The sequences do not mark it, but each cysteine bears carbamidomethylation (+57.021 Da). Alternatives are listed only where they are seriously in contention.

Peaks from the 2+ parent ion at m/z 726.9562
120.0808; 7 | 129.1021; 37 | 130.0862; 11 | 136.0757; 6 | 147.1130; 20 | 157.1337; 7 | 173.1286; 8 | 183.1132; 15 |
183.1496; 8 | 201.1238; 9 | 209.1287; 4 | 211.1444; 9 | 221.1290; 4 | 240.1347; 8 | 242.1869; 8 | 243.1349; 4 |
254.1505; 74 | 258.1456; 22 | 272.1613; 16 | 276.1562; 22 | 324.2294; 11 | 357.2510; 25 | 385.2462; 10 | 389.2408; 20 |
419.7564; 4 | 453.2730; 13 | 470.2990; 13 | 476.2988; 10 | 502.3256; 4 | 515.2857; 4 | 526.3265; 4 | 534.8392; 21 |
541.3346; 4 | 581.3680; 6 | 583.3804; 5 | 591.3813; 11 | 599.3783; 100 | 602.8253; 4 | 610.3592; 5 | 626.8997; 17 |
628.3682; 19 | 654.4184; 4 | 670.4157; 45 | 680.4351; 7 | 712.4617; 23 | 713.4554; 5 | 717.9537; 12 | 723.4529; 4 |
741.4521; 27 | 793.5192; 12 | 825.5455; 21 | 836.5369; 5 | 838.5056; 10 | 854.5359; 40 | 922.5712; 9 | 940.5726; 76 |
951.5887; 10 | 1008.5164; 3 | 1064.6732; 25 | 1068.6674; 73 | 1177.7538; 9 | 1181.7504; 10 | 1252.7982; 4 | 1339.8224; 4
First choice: ISAIKDIIPLLEK
Probability correct: 0.99
Elemental formula: C68H121N15O19
Precursor error: +1.1 ppm
Share of listed intensity explained: 90%
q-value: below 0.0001
Precursor neutral mass: 1451.898 Da
Order not fixed by the main ion series: none
Marked peaks:
- 599.3783: y5
- 940.5726: y8
- 254.1505: b3-H2O
- 1068.6674: y9
- 670.4157: y12²⁺
- 854.5359: b8
- 129.1021: y1-H2O
- 741.4521: b7
- 1064.6732: b10
- 357.2510: a4
- 712.4617: y6
- 276.1562: y2
- 258.1456: y2-H2O
- 534.8392: y9²⁺
- 825.5455: y7
- 389.2408: y3
- 147.1130: y1
- 628.3682: b6
- 626.8997: y11²⁺
- 272.1613: b3
- 183.1132: b2-H2O
- 470.2990: internal-IKDI
- 453.2730: internal-PLLE
- 717.9537: p-H2O²⁺
- 591.3813: y10²⁺
- 130.0862: y1-NH3
- 324.2294: internal-IIP
- 1181.7504: y10
- 385.2462: b4
- 476.2988: b9²⁺
- 951.5887: b9
- 211.1444: internal-IP
- 201.1238: b2
- 922.5712: y8-H2O
- 1177.7538: b11
- 183.1496: internal-IP-CO
- 173.1286: a2
- 242.1869: internal-IK
- 581.3680: y5-H2O
- 610.3592: b6-H2O
- 713.4554: a7
- 243.1349: internal-LE
- 1252.7982: y11
- 502.3256: y4
- 1339.8224: y12
- 526.3265: y9-NH3²⁺

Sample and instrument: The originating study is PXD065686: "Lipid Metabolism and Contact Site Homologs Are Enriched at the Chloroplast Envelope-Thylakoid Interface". The sample derives from Lathyrus oleraceus. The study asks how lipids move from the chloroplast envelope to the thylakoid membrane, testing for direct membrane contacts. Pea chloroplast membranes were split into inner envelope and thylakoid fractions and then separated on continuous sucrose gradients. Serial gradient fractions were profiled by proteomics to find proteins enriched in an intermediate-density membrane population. Recorded for this sample: material: chloroplast membrane fraction; extract: sucrose gradient membrane fraction, in-gel tryptic digest. Protein digestion was performed with trypsin. The instrument in this experiment was Orbitrap Eclipse.